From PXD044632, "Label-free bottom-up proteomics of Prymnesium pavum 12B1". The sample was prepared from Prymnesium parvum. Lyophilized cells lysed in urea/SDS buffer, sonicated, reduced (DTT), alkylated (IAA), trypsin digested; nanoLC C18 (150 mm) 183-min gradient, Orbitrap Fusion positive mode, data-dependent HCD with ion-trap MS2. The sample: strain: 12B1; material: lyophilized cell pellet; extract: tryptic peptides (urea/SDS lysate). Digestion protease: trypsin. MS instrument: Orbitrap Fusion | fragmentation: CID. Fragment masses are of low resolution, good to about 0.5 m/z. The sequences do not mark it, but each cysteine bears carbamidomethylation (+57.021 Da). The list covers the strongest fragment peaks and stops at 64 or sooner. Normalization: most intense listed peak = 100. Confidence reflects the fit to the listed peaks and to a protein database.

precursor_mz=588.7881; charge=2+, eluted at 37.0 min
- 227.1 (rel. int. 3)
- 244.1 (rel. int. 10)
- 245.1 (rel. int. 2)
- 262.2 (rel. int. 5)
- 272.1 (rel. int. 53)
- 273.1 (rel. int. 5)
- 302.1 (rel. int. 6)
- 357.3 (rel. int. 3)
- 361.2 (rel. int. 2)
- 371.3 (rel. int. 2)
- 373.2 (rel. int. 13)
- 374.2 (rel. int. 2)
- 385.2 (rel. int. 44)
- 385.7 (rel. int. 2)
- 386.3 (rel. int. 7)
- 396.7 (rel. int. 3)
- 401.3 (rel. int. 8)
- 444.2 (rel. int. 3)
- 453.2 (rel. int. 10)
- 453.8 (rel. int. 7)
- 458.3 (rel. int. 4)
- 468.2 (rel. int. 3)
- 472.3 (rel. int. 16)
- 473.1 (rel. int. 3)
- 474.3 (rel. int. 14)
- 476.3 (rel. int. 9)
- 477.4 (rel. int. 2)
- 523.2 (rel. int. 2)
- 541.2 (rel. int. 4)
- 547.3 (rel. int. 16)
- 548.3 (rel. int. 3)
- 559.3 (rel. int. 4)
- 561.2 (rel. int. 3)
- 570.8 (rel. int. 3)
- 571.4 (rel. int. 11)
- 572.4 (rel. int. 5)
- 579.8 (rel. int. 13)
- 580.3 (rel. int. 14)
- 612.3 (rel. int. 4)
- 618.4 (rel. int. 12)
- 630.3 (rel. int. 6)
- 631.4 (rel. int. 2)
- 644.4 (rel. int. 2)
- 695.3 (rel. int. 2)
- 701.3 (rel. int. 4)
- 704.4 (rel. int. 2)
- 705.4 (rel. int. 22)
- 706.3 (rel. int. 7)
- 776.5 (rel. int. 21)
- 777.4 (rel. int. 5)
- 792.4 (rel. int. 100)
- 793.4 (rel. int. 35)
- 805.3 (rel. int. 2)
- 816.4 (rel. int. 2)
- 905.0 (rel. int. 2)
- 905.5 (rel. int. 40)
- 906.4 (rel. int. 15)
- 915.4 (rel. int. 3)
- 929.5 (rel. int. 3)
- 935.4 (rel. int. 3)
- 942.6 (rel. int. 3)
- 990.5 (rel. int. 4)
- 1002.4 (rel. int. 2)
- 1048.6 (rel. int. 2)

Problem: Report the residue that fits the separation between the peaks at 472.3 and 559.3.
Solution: Gap: 87.0 | Match: serine (S) | Residue mass: 87.0

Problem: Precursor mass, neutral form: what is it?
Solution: Multiplying (m/z − 1.00728) by 2 gives a neutral mass of 1175.562 Da.

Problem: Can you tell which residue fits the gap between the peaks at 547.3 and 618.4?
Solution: The distance between the peaks is 71.1, which fits the residue mass of alanine (A), 71.0.

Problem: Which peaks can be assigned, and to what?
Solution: 244.1 is y2-H2O; 262.2 is y2; 302.1 is b3; 361.2 is y3; 373.2 is a4; 401.3 is b4; 444.2 is a5; 458.3 is y4-H2O; 472.3 is b5; 473.1 is b5 isotope; 476.3 is y4; 477.4 is y4 isotope; 541.2 is b6-H2O; 547.3 is y5; 548.3 is y5 isotope; 559.3 is b6; 579.8 is p-H2O++; 612.3 is b7-H2O; 618.4 is y6; 630.3 is b7; 631.4 is b7 isotope; 701.3 is b8; 705.4 is y7; 706.3 is y7 isotope; 776.5 is y8; 777.4 is y8 isotope; 816.4 is b9; 915.4 is b10; 990.5 is y10; 1002.4 is b11

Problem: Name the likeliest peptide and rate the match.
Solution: VSDVASAADVSR (probable, 90%)

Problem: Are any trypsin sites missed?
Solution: No missed cleavages.

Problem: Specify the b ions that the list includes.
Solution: b3, b4, b5, b6, b7, b8, b9, b10 and b11.

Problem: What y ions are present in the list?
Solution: y2, y3, y4, y5, y6, y7, y8 and y10.

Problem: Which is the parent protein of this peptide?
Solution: Small ribosomal subunit protein mS29 (AB1Y20_012110, A0AB34IPZ9), residues 20 to 31.